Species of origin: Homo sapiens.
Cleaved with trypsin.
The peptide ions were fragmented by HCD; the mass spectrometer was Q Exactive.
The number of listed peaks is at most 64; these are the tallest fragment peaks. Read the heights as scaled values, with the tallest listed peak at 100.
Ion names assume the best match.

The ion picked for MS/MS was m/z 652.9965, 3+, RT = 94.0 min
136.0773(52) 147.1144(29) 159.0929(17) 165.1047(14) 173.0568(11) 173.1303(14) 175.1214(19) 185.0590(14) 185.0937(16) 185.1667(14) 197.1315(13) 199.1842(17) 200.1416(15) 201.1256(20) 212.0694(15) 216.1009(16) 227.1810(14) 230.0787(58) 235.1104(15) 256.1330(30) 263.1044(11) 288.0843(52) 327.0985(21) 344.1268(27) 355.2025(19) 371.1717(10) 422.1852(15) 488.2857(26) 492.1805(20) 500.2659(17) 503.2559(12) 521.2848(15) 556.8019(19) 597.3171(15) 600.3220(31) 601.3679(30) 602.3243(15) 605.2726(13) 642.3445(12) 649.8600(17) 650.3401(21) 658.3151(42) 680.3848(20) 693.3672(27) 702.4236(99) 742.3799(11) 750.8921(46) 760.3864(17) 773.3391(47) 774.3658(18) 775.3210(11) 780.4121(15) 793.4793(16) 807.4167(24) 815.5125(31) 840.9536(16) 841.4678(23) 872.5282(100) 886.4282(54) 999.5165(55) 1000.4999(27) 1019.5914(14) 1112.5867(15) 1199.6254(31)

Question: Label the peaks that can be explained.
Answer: b2+ (230.08); y8+ (999.52); y7+ (886.43); y6+ (773.34); y13++ (750.89); y5+ (658.32); y10+ (1199.63); y10++ (600.32); y12++ (693.37); b3+ (344.13); y14++ (807.42); b3-NH3+ (327.10); y1+ (175.12); y9++ (556.80); y8++ (500.27); y11++ (649.86); y9+ (1112.59); b2-H2O+ (212.07); y3+ (422.19); y13-NH3++ (742.38)

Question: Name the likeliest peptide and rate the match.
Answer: {"DNNLDSVSLLIDHVC(cam)SR": "99%"}